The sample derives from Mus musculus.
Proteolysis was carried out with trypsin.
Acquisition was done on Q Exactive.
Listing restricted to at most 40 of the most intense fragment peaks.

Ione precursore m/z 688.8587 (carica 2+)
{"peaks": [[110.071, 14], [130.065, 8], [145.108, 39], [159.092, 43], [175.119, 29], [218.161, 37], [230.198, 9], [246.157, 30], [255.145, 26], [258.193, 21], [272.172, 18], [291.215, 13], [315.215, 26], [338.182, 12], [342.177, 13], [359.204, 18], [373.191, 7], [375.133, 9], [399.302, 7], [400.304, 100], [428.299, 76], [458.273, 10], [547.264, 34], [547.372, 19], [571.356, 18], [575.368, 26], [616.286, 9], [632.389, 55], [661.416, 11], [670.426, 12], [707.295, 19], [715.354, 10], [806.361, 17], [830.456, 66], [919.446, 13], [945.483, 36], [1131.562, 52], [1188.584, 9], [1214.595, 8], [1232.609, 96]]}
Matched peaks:
y1 +R 175.119
y2 +P 272.172
y3 +S 359.204
y4 +V 458.273
y5 +L 571.356
y6 +V 670.426
y7 +C(cam) 830.456
y8 +D 945.483
y9 +W 1131.562
b1 +(itraq4)-T 246.157
b3 +WD 547.264
b4 +C(cam) 707.295
b5 +V 806.361
b6 +L 919.446
y2-NH3 255.145
y3-NH3 342.177
a1 218.161
internal-C(cam)VL 373.191
internal-DC(cam)V 375.133
imm(W) 159.092
tag ion 145.108
Rank 1: (itraq4)-TWDC(cam)VLVSPR
Confidence in the match: 99%
Precursor error: -0.8 ppm | Taxon: Mus musculus